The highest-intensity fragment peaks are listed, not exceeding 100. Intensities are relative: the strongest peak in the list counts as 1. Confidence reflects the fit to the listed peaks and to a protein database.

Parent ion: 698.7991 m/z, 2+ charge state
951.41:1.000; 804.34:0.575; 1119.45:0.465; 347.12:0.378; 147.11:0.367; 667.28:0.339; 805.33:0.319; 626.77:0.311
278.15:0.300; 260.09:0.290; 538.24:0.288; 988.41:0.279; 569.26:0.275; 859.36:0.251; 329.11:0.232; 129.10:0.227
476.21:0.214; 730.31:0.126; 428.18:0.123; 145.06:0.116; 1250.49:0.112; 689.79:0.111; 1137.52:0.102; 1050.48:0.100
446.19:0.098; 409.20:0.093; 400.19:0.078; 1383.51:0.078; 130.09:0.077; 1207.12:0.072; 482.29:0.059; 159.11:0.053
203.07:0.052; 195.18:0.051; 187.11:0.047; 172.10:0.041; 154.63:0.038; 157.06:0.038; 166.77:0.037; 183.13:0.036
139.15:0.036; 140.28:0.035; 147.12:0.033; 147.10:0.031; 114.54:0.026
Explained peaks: 147.11 [y1 +K] | 278.15 [y2 +M] | 409.20 [y3 +M] | 538.24 [y4 +E] | 667.28 [y5 +E] | 804.34 [y6 +H] | 951.41 [y7 +F] | 476.21 [y7²⁺] | 1050.48 [y8 +V] | 1137.52 [y9 +S] | 569.26 [y9²⁺] | 626.77 [y10²⁺ +D] | 145.06 [b2 +SG] | 260.09 [b3 +D] | 347.12 [b4 +S] | 446.19 [b5 +V] | 730.31 [b7 +FH] | 859.36 [b8 +E] | 988.41 [b9 +E] | 1119.45 [b10 +M] | 1250.49 [b11 +M] | 129.10 [y1-H2O] | 130.09 [y1-NH3] | 329.11 [b4-H2O] | 428.18 [b5-H2O] | 689.79 [p-H2O²⁺] | 159.11 [internal-SV-CO] | 187.11 [internal-SV] | 203.07 [internal-DS]
Candidate peptides: {"SGDSVFHEEMMK": "99%"}
Monoisotopic mass: 1395.5799 Da
Mass error: +2.7 ppm
Intensity explained: 87%
Cleavages seen: 10 of 11
From protein: Tubby-related protein 3 (TULP3, O75386)
Taxon: Homo sapiens
Residues the ladder does not order: S1-G2

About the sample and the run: Sample from Homo sapiens. Ion dissociation was performed by HCD.